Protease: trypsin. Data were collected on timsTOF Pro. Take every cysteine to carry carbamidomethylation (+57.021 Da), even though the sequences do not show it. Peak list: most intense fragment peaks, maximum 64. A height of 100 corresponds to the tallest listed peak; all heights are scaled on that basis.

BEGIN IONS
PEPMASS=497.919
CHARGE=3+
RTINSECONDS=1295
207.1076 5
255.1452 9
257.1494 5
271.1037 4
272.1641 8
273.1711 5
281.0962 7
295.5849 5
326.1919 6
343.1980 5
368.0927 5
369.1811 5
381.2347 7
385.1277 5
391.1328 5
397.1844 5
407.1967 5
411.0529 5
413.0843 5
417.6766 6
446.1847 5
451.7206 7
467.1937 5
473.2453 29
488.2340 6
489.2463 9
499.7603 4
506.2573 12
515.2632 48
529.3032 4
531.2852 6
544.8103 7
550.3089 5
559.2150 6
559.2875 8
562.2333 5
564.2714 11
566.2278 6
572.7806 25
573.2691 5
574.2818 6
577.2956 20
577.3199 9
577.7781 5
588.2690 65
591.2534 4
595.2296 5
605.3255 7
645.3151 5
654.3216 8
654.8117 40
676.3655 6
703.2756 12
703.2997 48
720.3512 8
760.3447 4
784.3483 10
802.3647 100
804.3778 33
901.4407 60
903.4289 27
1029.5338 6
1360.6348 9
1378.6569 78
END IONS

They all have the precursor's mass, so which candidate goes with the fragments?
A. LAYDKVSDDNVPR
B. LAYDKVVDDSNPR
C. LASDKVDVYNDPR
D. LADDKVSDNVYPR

Option: B; peptide: LAYDKVVDDSNPR.

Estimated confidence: confident, 99%
Labelled peaks: 473.2453 is y4 | 588.2690 is y5 | 703.2997 is y6 | 802.3647 is y7 | 901.4407 is y8 | 1029.5338 is y9 | 515.2632 is y9^2+ | 572.7806 is y10^2+ | 654.3216 is y11^2+ | 1378.6569 is y12 | 255.1452 is y2-NH3 | 369.1811 is y3-NH3 | 784.3483 is y7-H2O | 506.2573 is y9-H2O^2+ | 564.2714 is y10-NH3^2+ | 645.3151 is y11-H2O^2+ | 1360.6348 is y12-H2O | 574.2818 is b5-NH3 | 343.1980 is internal-DKV